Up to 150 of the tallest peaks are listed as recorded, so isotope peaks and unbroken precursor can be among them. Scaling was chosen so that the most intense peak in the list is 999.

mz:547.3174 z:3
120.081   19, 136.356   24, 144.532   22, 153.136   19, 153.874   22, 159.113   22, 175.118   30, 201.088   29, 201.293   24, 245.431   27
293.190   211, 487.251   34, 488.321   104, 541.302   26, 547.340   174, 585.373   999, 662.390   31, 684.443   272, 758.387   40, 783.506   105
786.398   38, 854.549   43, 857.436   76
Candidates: {"VSGSVGVAEAVVPSLLR": 0.90}
Modifications: none
Error: -0.1 ppm
Share of listed intensity explained: 82%
Bonds covered: 7 of 16
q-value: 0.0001
Protein: Serine/threonine-protein phosphatase 4 regulatory subunit 3 isoform X1 (LOC113499109, A0A7E5W3S9)
Position in protein: 646-662
Organism: Trichoplusia ni
Order not fixed by the main ion series: V1-G6, V7-E9, S14-L16
Peaks accounted for:
- 159.113: a2
- 175.118: y1
- 201.088: AE internal
- 293.190: y5²⁺
- 487.251: b6
- 488.321: y4
- 585.373: y5
- 684.443: y6
- 783.506: y7
- 786.398: b9
- 854.549: y8
- 857.436: b10

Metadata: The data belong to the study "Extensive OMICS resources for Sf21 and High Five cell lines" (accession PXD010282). Organisms in this study: Spodoptera frugiperda and Trichoplusia ni. The sample: strain: High Five; material: cells; extract: tryptic peptides, high pH reversed-phase prefractionated; method: MaxQuant Andromeda peak list, HCD FTMS. enzyme=trypsin. Peaks come from MaxQuant's processed lists, in which most multiply charged fragments are given as 1+.